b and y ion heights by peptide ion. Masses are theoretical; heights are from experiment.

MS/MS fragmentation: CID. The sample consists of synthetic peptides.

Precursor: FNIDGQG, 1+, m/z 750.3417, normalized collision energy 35
262.12 10 b_2
375.20 6 b_3
376.15 8 y_4
489.23 20 y_5
490.23 33 b_4
547.25 16 b_5
603.27 3 y_6
675.31 100 b_6

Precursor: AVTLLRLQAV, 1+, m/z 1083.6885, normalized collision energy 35
385.24 10 b_4
498.33 19 b_5
586.37 9 y_5
654.43 78 b_6
699.45 13 y_6
767.51 20 b_7
812.54 21 y_7
895.57 43 b_8
913.58 16 y_8
966.61 100 b_9
1012.65 2 y_9

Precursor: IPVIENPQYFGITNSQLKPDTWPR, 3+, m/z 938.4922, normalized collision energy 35
310.21 8 b_3
423.30 4 b_4
552.34 8 b_5
559.30 28 y_4
614.33 3 y_10 2+
666.38 15 b_6
671.35 3 y_11 2+
721.87 5 y_12 2+
771.38 43 y_6
778.41 1 y_13 2+
806.93 11 y_14 2+
880.46 11 y_15 2+
891.49 3 b_8
899.47 12 y_7
961.99 12 y_16 2+
1012.56 5 y_8
1026.02 4 y_17 2+
1054.56 5 b_9
1074.55 93 y_18 2+
1128.09 11 b_20 2+
1131.57 100 y_19 2+
1140.62 3 y_9
1196.09 45 y_20 2+
1201.63 8 b_10
1227.65 3 y_10
1252.63 85 y_21 2+
1258.65 5 b_11
1302.17 58 y_22 2+
1341.69 4 y_11
1350.69 8 y_23 2+
1371.73 4 b_12
1442.74 5 y_12
1612.84 3 y_14

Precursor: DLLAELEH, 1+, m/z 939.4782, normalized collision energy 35
285.12 7 y_2
342.20 13 b_3
398.20 31 y_3
413.24 15 b_4
527.25 21 y_4
542.28 57 b_5
598.28 34 y_5
655.37 77 b_6
711.37 33 y_6
784.41 100 b_7
824.45 53 y_7

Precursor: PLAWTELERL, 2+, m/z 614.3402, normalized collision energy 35
211.14 17 b_2
282.18 22 b_3
288.20 8 y_2
417.25 9 y_3
468.26 17 b_4
473.75 2 y_7 2+
509.27 3 y_8 2+
530.33 14 y_4
548.79 100 b_9 2+
565.81 4 y_9 2+
569.31 9 b_5
659.37 22 y_5
698.35 7 b_6
760.42 51 y_6
811.43 10 b_7
940.48 6 b_8
946.50 44 y_7
1017.54 65 y_8
1096.58 2 b_9
1130.62 7 y_9

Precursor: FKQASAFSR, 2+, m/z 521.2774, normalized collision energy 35
175.12 3 y_1
262.15 2 y_2
276.17 26 b_2
404.23 18 b_3
409.22 4 y_3
447.74 15 y_8 2+
475.27 6 b_4
480.26 6 y_4
562.30 2 b_5
567.29 16 y_5
633.34 2 b_6
638.33 39 y_6
766.38 100 y_7
780.40 2 b_7
867.44 2 b_8

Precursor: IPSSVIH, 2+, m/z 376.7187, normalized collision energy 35
156.08 4 y_1
211.14 12 b_2
228.13 1 y_4 2+
320.18 100 y_6 2+
368.23 9 y_3
455.26 1 y_4
484.28 2 b_5
542.29 23 y_5
597.36 3 b_6
639.35 20 y_6

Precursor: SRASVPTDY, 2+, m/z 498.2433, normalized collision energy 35
182.08 42 y_1
244.14 5 b_2
251.14 4 b_5 2+
297.11 52 y_2
315.18 6 b_3
350.19 2 b_7 2+
398.16 30 y_3
402.21 45 b_4
407.71 69 b_8 2+
501.28 3 b_5
594.28 7 y_5
598.33 5 b_6
681.31 2 y_6
699.38 46 b_7
752.35 4 y_7
814.41 100 b_8

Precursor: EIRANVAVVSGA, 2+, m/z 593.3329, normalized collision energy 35
234.11 28 y_3
333.18 38 y_4
377.71 2 b_7 2+
399.24 3 b_3
427.25 24 b_8 2+
432.25 9 y_5
476.78 67 b_9 2+
503.28 11 y_6
520.30 88 b_10 2+
548.81 18 b_11 2+
584.32 27 b_5
602.35 1 y_7
683.38 14 b_6
754.42 17 b_7
787.43 2 y_9
853.49 100 b_8
943.53 3 y_10
952.56 76 b_9
1039.59 4 b_10

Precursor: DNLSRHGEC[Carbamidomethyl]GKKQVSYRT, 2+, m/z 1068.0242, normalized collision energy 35
526.26 1 y_4
586.29 3 b_5
625.33 2 y_5
753.39 2 y_6
775.38 2 y_13 2+
780.37 1 b_7
881.48 3 y_7
896.95 1 y_15 2+
909.42 7 b_8
930.44 3 b_16 2+
953.49 3 y_16 2+
1008.50 21 b_17 2+
1009.58 4 y_8
1010.51 100 y_17 2+
1226.63 7 y_10
1254.56 2 b_11
1382.66 2 b_12
1412.70 3 y_12
1549.75 6 y_13